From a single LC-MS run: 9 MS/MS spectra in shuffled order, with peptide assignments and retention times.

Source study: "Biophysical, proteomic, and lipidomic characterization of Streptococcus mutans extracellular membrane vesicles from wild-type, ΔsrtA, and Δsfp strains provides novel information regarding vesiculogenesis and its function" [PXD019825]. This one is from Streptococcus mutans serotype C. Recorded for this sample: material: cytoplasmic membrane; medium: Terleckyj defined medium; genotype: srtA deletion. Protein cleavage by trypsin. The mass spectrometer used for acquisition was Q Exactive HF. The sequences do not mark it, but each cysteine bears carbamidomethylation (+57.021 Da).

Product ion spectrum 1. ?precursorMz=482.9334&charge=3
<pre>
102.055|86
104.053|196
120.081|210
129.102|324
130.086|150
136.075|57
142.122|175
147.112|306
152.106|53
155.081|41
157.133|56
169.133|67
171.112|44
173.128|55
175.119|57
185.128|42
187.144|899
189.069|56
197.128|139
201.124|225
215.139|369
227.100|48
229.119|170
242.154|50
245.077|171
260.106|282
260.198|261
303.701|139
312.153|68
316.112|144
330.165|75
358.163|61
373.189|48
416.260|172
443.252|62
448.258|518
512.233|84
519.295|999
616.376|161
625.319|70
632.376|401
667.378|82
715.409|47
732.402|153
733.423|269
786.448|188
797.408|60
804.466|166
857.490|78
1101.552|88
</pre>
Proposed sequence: LTLDEAATLAGMLK
Certainty: 99%
Ions assigned: 147.11 y1+, 260.20 y2+, 448.26 y4+, 519.30 y5+, 632.38 y6+, 733.42 y7+, 804.47 y8+, 215.14 b2+, 443.25 b4+, 129.10 y1-H2O+, 130.09 y1-NH3+, 715.41 y7-H2O+, 786.45 y8-H2O+, 857.49 y9-H2O+, 1101.55 y11-H2O+, 197.13 b2-H2O+, 625.32 b6-H2O+, 797.41 b8-H2O+, 187.14 a2+, 157.13 internal LA-CO, 185.13 internal LA, 189.07 internal GM, 201.12 internal LD-CO, 229.12 internal LD, 245.08 internal DE, 260.11 internal AGM, 312.15 internal TLD-H2O, 316.11 internal DEA, 330.17 internal TLD, 358.16 internal LDE, 373.19 internal LAGM, 102.06 imm(E), 104.05 imm(M)
RT (min): 109.4

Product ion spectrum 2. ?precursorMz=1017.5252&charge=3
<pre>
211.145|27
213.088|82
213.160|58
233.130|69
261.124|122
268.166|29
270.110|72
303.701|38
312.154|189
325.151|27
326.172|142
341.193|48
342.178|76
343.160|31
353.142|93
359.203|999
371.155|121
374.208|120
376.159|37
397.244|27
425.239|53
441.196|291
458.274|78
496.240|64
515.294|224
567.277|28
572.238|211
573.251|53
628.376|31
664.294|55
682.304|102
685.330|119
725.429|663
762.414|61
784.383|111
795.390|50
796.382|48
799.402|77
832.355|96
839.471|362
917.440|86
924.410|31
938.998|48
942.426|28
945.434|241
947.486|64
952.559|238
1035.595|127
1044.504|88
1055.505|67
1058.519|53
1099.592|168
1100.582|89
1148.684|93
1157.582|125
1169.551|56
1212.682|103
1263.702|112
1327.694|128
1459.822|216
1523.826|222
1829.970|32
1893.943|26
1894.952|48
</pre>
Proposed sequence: IVPVEDMPYLPDGTPVDIM(+15.99)LNPLGVPSR
Certainty: 99%
Ions assigned: 359.20 y3+, 458.27 y4+, 515.29 y5+, 628.38 y6+, 725.43 y7+, 839.47 y8+, 952.56 y9+, 1099.59 y10+, 1212.68 y11+, 1327.69 y12+, 1523.83 y14+, 762.41 y14++, 1893.94 y18+, 947.49 y18++, 213.16 b2+, 784.38 b7+, 1044.50 b9+, 1157.58 b10+, 341.19 y3-H2O+, 342.18 y3-NH3+, 1035.60 y10-CH4SO+, 1148.68 y11-CH4SO+, 1263.70 y12-CH4SO+, 1459.82 y14-CH4SO+, 1829.97 y18-CH4SO+, 211.15 internal LP, 213.09 internal PD, 233.13 internal PY-CO, 261.12 internal PY, 268.17 internal PLG, 270.11 internal PDG, 312.15 internal PVD, 326.17 internal PVE, 371.16 internal PDGT, 374.21 internal PYL, 425.24 internal VPVE, 441.20 internal PVED, 567.28 internal PDGTPV, 572.24 internal PVEDM, 1894.95 y18+ 13C
RT (min): 129.7

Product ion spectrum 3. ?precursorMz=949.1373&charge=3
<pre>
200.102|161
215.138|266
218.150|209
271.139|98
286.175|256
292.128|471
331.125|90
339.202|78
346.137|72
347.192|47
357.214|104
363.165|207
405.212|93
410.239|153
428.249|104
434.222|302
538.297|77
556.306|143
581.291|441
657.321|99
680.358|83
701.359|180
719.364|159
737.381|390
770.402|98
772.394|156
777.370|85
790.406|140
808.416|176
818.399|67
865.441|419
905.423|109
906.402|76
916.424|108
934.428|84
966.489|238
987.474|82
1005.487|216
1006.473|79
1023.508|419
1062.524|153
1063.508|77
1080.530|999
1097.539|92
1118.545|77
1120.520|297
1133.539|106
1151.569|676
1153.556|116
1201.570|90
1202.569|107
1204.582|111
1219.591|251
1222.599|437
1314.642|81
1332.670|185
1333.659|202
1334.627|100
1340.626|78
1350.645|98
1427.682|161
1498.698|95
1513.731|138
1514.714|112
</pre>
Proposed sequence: TIAAAQYASGADVIYQAAGGTGAGVFSEAK
Certainty: 99%
Ions assigned: 218.15 y2+, 347.19 y3+, 434.22 y4+, 581.29 y5+, 680.36 y6+, 737.38 y7+, 808.42 y8+, 865.44 y9+, 966.49 y10+, 1023.51 y11+, 1080.53 y12+, 1151.57 y13+, 1222.60 y14+, 1350.65 y15+, 1513.73 y16+, 215.14 b2+, 286.18 b3+, 357.21 b4+, 428.25 b5+, 556.31 b6+, 719.36 b7+, 790.41 b8+, 1005.49 b11+, 1120.52 b12+, 1219.59 b13+, 1332.67 b14+, 1006.47 y11-NH3+, 1062.52 y12-H2O+, 1063.51 y12-NH3+, 1133.54 y13-H2O+, 1204.58 y14-H2O+, 339.20 b4-H2O+, 410.24 b5-H2O+, 538.30 b6-H2O+, 701.36 b7-H2O+, 772.39 b8-H2O+, 987.47 b11-H2O+, 1201.57 b13-H2O+, 1202.57 b13-NH3+, 200.10 internal AQ, 271.14 internal AAQ, 292.13 internal QY, 331.13 internal SGAD, 363.17 internal AQY, 405.21 internal IYQ
RT (min): 104.4

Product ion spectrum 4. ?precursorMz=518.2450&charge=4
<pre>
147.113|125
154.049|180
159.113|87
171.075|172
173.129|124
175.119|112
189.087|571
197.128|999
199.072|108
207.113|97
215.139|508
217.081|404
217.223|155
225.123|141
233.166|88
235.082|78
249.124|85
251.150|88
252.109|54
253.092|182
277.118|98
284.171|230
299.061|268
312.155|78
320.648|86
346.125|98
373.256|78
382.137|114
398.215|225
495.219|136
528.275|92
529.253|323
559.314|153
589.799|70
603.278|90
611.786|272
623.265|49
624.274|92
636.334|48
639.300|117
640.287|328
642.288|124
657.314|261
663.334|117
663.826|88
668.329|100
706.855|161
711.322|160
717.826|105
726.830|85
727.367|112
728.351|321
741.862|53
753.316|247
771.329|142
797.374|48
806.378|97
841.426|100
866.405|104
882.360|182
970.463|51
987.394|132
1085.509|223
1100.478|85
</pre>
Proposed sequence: ELSEEFIHDELAQMNHK
Certainty: 99%
Ions assigned: 147.11 y1+, 284.17 y2+, 398.22 y3+, 529.25 y4+, 657.31 y5+, 728.35 y6+, 841.43 y7+, 970.46 y8+, 1085.51 y9+, 611.79 y10++, 668.33 y11++, 741.86 y12++, 806.38 y13++, 1100.48 b9+, 640.29 y5-NH3+, 320.65 y5-NH3++, 711.32 y6-NH3+, 603.28 y10-NH3++, 797.37 y13-H2O++, 225.12 b2-H2O+, 312.16 b3-H2O+, 215.14 a2+, 346.13 internal SEE, 382.14 internal HDE, 495.22 internal IHDE
RT (min): 76.8

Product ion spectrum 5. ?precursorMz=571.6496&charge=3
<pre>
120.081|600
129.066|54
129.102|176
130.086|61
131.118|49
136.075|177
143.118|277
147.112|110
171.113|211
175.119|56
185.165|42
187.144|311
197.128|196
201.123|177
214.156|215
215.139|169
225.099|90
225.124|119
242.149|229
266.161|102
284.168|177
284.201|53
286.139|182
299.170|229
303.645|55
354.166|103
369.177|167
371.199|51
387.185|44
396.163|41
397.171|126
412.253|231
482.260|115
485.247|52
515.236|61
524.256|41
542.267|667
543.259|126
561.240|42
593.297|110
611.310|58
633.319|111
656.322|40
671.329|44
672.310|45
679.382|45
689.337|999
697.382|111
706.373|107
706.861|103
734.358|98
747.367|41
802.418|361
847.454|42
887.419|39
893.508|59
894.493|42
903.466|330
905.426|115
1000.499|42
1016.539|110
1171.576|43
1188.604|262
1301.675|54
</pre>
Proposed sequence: LGIQIGDLTLFGNSHK
Certainty: 99%
Ions assigned: 147.11 y1+, 284.17 y2+, 371.20 y3+, 485.25 y4+, 542.27 y5+, 689.34 y6+, 802.42 y7+, 903.47 y8+, 1016.54 y9+, 1188.60 y11+, 1301.68 y12+, 171.11 b2+, 284.20 b3+, 412.25 b4+, 697.38 b7+, 129.10 y1-H2O+, 130.09 y1-NH3+, 266.16 y2-H2O+, 524.26 y5-H2O+, 671.33 y6-H2O+, 672.31 y6-NH3+, 1171.58 y11-NH3+, 706.37 y13-H2O++, 706.86 y13-NH3++, 679.38 b7-H2O+, 893.51 b9-H2O+, 894.49 b9-NH3+, 143.12 a2+, 187.14 internal LT-CO, 197.13 internal LT-H2O, 214.16 internal IQ-CO, 215.14 internal LT, 225.10 internal SH, 242.15 internal IQ, 286.14 internal IGD, 299.17 internal GIQ, 387.19 internal GDLT, 396.16 internal GNSH, 120.08 imm(F)
RT (min): 95.1

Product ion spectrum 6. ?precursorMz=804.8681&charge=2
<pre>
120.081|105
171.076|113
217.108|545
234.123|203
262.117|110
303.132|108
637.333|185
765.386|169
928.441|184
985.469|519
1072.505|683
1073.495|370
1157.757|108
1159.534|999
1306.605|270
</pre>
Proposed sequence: STNFSSGYQAEYVR
Certainty: 99%
Ions assigned: 637.33 y5+, 765.39 y6+, 928.44 y7+, 985.47 y8+, 1072.51 y9+, 1159.53 y10+, 1306.61 y11+, 303.13 b3+, 171.08 b2-H2O+, 234.12 internal NF-CO, 262.12 internal NF, 120.08 imm(F)
RT (min): 46.6

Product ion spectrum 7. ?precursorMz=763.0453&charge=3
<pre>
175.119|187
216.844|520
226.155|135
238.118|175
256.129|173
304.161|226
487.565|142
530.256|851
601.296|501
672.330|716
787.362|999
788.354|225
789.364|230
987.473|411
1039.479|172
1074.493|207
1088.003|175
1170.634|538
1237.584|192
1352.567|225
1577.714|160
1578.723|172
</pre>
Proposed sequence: LPSAVNQPKDYSSIDAAPEER
Certainty: 99%
Ions assigned: 175.12 y1+, 304.16 y2+, 530.26 y4+, 601.30 y5+, 672.33 y6+, 787.36 y7+, 987.47 y9+, 1074.49 y10+, 1237.58 y11+, 1577.71 y14+, 789.36 y14++, 226.16 internal PK, 238.12 internal PSA-H2O, 256.13 internal PSA, 1578.72 y14+ 13C
RT (min): 49.6

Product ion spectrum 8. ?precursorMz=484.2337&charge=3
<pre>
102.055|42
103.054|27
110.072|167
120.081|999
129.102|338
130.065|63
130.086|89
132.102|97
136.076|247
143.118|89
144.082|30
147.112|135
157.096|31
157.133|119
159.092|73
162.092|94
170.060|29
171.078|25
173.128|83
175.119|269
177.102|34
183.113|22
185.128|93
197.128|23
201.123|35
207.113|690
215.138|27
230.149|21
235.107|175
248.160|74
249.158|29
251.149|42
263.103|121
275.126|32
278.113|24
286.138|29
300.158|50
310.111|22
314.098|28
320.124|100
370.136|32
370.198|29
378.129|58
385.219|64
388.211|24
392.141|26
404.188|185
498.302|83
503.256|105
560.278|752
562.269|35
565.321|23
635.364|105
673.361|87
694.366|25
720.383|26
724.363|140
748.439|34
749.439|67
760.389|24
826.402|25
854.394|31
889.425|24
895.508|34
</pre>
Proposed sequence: LADFDESLGVNDR
Certainty: 99%
Ions assigned: 175.12 y1+, 404.19 y3+, 503.26 y4+, 560.28 y5+, 673.36 y6+, 760.39 y7+, 185.13 b2+, 300.16 b3+, 157.13 a2+, 129.10 internal GV-CO, 157.10 internal GV, 173.13 internal SL-CO, 183.11 internal SL-H2O, 201.12 internal SL, 235.11 internal DF-CO, 263.10 internal DF, 378.13 internal DFD, 102.06 imm(E), 120.08 imm(F)
RT (min): 64.7

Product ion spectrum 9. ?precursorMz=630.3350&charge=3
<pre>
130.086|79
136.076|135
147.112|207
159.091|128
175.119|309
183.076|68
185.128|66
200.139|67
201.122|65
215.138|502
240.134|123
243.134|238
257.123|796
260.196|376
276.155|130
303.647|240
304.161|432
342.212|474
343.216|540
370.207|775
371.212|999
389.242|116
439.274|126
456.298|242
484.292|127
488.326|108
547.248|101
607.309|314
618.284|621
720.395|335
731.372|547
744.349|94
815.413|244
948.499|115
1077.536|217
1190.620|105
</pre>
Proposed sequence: IEQAEKLEDILSMIEK
Certainty: 99%
Ions assigned: 147.11 y1+, 276.16 y2+, 389.24 y3+, 607.31 y5+, 304.16 y5++, 720.40 y6+, 948.50 y8+, 1077.54 y9+, 1190.62 y10+, 243.13 b2+, 130.09 y1-NH3+, 815.41 y14-NH3++, 215.14 a2+
RT (min): 107.6